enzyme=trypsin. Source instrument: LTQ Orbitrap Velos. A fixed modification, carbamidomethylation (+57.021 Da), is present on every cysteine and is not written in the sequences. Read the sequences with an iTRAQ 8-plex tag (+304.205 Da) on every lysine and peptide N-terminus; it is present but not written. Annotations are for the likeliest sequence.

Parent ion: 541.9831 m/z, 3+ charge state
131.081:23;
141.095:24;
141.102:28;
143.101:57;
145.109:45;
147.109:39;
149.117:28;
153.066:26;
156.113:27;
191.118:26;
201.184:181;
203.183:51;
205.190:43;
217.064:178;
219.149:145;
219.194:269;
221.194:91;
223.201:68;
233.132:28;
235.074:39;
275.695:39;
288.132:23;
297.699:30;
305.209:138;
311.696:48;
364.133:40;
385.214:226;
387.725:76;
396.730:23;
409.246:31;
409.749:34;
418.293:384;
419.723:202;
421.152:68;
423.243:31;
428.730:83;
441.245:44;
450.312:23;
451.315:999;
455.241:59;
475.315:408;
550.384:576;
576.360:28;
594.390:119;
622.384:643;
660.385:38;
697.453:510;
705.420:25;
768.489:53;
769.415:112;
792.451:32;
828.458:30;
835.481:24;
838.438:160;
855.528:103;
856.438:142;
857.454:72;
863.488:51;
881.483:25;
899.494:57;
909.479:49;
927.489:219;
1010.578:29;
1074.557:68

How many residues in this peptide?
A total of 9 residues.

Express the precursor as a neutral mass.
1622.927 Da. Working: subtract the proton mass 1.00728 from the m/z, then multiply by 3.

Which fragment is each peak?
| m/z | ion |
|---|---|
| 451.315 | y1 |
| 622.384 | b3 |
| 550.384 | y2 |
| 697.453 | y3 |
| 475.315 | b2 |
| 418.293 | b1 |
| 927.489 | b6 |
| 217.064 | int. M[+15.9949]S-H2O |
| 838.438 | b5-H2O |
| 856.438 | b5 |
| 305.209 | intact tag |
| 594.390 | a3 |
| 769.415 | b4 |
| 855.528 | y5 |
| 1074.557 | b7 |
| 899.494 | a6 |
| 768.489 | y4 |
| 863.488 | b6-CH4SO |
| 909.479 | b6-H2O |
| 275.695 | y2++ |
| 235.074 | int. M[+15.9949]S |
| 792.451 | b5-CH4SO |
| 828.458 | a5 |
| 705.420 | b4-CH4SO |

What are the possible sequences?
LGFM[+15.9949]SAFVK
Reliability: 0.99

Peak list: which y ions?
y1, y2, y3, y4 and y5.

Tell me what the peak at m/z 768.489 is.
The ion y4 gives the peak at m/z 768.489; it corresponds to the last 4 residues (AFVK), charge 1+.